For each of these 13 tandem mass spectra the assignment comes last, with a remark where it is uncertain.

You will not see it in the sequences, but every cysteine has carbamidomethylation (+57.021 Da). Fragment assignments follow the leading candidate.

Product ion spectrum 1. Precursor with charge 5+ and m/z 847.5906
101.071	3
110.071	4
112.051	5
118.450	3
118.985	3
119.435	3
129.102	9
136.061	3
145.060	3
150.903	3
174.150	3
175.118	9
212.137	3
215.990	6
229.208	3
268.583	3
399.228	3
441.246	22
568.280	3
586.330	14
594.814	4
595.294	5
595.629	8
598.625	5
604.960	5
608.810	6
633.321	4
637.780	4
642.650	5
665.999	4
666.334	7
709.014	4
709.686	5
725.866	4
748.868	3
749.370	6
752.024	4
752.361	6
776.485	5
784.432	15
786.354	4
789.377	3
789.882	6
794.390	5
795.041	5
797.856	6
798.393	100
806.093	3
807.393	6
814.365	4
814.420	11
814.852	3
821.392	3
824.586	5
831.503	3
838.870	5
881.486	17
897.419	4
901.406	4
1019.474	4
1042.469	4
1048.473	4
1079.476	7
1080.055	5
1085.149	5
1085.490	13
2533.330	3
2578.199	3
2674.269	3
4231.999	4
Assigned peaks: none made
Possible peptides: no confident match

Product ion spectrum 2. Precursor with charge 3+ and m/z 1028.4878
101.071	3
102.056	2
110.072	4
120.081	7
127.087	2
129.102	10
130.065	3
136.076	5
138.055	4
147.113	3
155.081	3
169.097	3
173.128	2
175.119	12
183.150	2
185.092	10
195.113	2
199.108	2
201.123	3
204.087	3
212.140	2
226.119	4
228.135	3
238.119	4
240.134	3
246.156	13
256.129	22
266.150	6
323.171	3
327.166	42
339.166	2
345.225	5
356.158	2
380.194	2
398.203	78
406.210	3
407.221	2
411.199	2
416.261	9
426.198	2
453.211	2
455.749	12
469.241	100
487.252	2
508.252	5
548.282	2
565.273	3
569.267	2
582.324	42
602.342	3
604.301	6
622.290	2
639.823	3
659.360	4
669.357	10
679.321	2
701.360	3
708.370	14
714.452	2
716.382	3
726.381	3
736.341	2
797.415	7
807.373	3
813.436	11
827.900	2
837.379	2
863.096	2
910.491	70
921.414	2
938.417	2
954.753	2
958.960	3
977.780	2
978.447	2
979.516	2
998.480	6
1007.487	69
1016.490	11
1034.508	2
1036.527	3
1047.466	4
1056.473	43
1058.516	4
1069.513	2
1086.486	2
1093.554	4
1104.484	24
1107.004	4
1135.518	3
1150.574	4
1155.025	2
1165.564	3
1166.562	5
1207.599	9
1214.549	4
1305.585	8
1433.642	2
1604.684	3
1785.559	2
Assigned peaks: none made
Possible peptides: unknown

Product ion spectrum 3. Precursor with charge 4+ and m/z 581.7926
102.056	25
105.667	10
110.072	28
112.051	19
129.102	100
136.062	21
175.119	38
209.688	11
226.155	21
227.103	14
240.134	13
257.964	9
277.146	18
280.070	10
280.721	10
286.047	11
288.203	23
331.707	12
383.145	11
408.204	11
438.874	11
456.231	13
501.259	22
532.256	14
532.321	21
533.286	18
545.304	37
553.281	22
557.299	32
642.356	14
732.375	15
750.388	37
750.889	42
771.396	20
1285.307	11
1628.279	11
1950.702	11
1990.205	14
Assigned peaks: none made
Possible peptides: unassigned

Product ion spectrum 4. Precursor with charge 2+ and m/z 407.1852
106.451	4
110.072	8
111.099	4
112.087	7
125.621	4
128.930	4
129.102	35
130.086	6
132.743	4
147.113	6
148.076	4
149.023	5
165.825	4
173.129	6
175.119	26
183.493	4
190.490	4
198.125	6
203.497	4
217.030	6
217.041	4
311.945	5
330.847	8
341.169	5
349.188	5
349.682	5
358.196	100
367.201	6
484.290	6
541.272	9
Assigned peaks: none made
Possible peptides: unassigned

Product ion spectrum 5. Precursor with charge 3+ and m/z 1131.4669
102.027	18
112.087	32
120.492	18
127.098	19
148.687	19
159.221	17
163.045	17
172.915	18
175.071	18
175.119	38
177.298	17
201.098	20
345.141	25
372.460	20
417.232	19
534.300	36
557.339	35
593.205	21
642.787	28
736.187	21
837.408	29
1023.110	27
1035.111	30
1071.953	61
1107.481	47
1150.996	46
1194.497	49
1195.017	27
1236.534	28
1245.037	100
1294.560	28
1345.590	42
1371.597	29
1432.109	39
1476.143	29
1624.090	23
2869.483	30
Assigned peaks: none made
Possible peptides: no peptide assigned

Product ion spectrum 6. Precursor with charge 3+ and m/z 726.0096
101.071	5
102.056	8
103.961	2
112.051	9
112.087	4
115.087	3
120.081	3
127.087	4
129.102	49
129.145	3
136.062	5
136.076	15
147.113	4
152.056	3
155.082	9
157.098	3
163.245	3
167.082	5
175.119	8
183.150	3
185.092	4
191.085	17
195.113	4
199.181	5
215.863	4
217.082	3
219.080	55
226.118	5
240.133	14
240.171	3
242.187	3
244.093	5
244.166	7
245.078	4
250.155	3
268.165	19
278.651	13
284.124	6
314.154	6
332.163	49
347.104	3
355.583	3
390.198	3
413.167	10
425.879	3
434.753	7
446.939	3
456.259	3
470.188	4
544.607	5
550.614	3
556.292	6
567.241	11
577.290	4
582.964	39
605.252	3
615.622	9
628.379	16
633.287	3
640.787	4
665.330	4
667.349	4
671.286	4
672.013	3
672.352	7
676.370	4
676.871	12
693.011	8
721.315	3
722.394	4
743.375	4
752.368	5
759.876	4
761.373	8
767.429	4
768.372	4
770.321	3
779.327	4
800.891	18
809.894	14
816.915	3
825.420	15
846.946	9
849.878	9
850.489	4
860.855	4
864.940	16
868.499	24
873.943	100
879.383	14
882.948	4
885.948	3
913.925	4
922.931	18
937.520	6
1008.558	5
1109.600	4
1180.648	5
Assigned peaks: 101.071 imm(Q) | 102.056 imm(E) | 112.087 imm(R-NH3) | 129.102 y1-H2O | 147.113 y1 | 155.082 b2-CH4SO | 191.085 a2 | 219.080 b2 | 268.165 b3-CH4SO | 314.154 b3-H2O | 332.163 b3 | 434.753 y7++ | 470.188 int PQED | 567.241 int PPQED | 615.622 y16+++ | 722.394 int PPRQKD | 825.420 y15-H3PO4++ | 850.489 y7-H2O | 868.499 y7 | 873.943 y16-H3PO4++ | 913.925 y16-H2O++ | 922.931 y16++ | 937.520 y8-H3PO4 | 1008.558 y9-H3PO4 | 1109.600 y10-H3PO4 | 1180.648 y11-H3PO4
Possible peptides:
  M[Oxidation]ALPPQEDATAS[Phospho]PPRQKDK, almost certain

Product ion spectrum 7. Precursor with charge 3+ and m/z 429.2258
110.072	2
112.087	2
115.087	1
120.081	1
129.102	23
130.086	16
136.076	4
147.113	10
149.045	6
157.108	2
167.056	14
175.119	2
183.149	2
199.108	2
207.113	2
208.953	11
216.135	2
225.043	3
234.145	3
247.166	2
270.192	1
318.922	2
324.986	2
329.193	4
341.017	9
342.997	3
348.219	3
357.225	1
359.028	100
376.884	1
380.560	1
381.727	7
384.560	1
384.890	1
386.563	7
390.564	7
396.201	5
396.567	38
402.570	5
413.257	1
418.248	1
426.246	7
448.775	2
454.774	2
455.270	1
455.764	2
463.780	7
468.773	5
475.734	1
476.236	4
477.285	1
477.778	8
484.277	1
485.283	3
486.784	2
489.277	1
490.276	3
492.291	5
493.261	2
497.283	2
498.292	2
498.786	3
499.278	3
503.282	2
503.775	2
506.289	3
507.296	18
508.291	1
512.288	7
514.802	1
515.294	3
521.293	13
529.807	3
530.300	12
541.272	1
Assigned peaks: 112.087 imm(R-NH3) | 129.102 y1-H2O | 130.086 y1-NH3 | 147.113 y1 | 216.135 y2-H2O | 234.145 y2 | 270.192 b2 | 348.219 b6-H3PO4++ | 357.225 b3 | 381.727 y7++ | 396.567 precursor-H3PO4+++ | 426.246 b4-H3PO4 | 477.778 b9-H3PO4++ | 493.261 y5 | 521.293 b10-H3PO4++
Possible peptides:
  RLSS[Phospho]LRASTSK, highly likely
  RLS[Phospho]SLRASTSK, less likely

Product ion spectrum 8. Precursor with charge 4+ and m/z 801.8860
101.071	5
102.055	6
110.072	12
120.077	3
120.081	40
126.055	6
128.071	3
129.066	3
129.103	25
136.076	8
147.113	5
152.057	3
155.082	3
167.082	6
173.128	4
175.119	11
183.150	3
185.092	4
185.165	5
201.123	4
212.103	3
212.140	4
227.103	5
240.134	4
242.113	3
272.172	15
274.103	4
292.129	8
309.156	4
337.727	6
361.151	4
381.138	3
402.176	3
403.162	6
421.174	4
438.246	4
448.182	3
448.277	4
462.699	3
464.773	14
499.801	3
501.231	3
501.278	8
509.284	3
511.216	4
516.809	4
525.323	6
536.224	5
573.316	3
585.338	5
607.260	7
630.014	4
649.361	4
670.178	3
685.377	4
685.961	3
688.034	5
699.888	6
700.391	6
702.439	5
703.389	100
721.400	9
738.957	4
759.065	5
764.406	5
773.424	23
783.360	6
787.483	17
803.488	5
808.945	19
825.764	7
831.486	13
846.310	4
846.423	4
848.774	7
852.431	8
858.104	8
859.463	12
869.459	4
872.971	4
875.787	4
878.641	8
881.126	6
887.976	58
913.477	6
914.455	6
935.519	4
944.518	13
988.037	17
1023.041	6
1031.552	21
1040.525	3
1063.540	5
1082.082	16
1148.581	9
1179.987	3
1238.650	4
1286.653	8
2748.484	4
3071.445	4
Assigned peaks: 101.071 imm(Q) | 110.072 imm(H) | 120.081 imm(F) | 155.082 int GP | 167.082 int SP-H2O | 173.128 int SL-CO | 175.119 y1 | 185.092 int SP | 201.123 int SL | 272.172 y2 | 292.129 b3 | 361.151 b4-H2O | 448.182 b5-H2O | 448.277 y8++ | 501.231 int PSQTS | 516.809 y9++ | 573.316 y15+++ | 585.338 y10++ | 630.014 y17+++ | 649.361 y11++ | 688.034 y19+++ | 699.888 y12++ | 700.391 y12++ iso1 | 764.406 y21+++ | 773.424 y13++ | 808.945 y14++ | 825.764 y23+++ | 859.463 y15++ | 887.976 y16++ | 935.519 y17-H2O++ | 944.518 y17++ | 988.037 y18++ | 1023.041 y19-NH3++ | 1031.552 y19++ | 1082.082 y20++
Possible peptides:
  SGFSSPS[Phospho]PSQTSSLGTAFTQHHRPVITGPR, about even
  SGFSS[Phospho]PSPSQTSSLGTAFTQHHRPVITGPR, less likely
  SGFS[Phospho]SPSPSQTSSLGTAFTQHHRPVITGPR, less likely
  SGFSSPSPS[Phospho]QTSSLGTAFTQHHRPVITGPR, less likely

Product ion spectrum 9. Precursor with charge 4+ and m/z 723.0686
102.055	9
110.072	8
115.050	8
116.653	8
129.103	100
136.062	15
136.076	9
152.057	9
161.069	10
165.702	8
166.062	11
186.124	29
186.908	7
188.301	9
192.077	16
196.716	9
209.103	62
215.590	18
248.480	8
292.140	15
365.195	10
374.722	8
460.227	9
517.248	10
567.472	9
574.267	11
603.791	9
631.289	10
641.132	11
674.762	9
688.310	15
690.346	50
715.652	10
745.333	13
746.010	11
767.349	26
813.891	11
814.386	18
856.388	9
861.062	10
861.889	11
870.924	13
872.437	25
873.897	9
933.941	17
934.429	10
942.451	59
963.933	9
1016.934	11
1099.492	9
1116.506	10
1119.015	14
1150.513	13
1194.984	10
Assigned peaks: none made
Possible peptides: unassigned

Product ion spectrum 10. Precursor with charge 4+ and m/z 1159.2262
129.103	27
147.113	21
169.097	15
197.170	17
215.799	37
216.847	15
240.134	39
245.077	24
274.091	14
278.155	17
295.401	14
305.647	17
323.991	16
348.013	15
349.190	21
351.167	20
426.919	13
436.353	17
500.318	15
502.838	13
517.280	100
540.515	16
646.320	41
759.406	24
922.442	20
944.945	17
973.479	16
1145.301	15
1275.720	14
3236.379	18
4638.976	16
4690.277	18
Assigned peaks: none made
Possible peptides: no reliable match

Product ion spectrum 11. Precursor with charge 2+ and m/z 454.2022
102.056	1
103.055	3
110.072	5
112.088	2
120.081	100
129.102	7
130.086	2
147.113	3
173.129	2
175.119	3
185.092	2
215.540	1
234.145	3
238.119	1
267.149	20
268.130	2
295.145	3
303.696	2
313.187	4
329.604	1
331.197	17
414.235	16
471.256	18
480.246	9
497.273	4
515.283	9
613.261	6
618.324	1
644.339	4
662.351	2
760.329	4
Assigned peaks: 120.081 imm(F) | 129.102 y1-H2O | 130.086 y1-NH3 | 147.113 y1 | 185.092 int PS | 234.145 y2 | 267.149 a2 | 295.145 b2 | 313.187 y3-H2O | 331.197 y3 | 414.235 y4-H3PO4 | 515.283 y5-H3PO4 | 613.261 y5 | 662.351 y6-H3PO4 | 760.329 y6
Possible peptides:
  FFTT[Phospho]PSK, highly likely

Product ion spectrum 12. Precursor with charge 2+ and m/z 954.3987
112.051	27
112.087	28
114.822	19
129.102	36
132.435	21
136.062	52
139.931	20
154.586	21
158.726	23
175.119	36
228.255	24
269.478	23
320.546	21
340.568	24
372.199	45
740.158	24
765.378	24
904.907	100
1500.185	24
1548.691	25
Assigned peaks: none made
Possible peptides: unidentified

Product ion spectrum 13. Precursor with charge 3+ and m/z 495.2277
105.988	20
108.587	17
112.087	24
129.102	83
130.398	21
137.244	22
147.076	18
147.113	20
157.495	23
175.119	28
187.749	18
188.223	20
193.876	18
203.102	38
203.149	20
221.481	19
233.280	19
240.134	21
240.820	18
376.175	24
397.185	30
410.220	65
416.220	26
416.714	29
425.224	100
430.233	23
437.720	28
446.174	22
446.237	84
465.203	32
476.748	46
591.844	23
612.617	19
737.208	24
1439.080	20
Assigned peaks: none made
Possible peptides: no peptide assigned

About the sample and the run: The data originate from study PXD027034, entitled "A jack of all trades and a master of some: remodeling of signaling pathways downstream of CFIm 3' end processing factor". In terms of species, the sample is from Homo sapiens. Data were collected on Q Exactive HF.